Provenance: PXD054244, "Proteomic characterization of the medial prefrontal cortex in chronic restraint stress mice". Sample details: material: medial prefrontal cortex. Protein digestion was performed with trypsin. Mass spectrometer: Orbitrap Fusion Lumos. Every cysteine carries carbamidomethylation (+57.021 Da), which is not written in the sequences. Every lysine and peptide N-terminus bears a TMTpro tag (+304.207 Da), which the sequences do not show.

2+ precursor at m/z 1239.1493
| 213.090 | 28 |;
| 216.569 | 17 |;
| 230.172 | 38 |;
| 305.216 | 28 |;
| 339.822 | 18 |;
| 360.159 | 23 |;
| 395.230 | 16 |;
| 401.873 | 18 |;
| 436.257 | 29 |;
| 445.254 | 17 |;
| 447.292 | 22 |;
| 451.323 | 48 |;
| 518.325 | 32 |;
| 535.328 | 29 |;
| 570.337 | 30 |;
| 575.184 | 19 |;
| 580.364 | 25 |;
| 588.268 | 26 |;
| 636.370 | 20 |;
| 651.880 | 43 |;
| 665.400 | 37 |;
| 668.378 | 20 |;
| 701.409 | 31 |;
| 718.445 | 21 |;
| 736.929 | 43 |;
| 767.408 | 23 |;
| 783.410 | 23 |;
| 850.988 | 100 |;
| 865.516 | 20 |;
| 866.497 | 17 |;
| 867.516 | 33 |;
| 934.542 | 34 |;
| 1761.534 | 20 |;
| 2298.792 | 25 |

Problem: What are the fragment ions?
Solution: 451.323 (y1 +K), 668.378 (y3 +GC), 783.410 (y4 +D), 436.257 (b1 +M), 535.328 (b2 +V), 636.370 (b3 +T), 767.408 (b4 +M), 866.497 (b5 +V), 360.159 (int(MVE)), 305.216 (intact tag)

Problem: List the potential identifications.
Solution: MVTMVEIDQMVIDGCK - 0.99

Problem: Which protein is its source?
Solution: Spermine synthase (Sms, P97355), residues 215 to 230.

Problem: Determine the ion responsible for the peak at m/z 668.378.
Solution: The signal at m/z 668.378 is annotated y3: the last 3 residues (GCK), charge 1+.

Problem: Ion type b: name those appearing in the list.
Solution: b1, b2, b3, b4 and b5.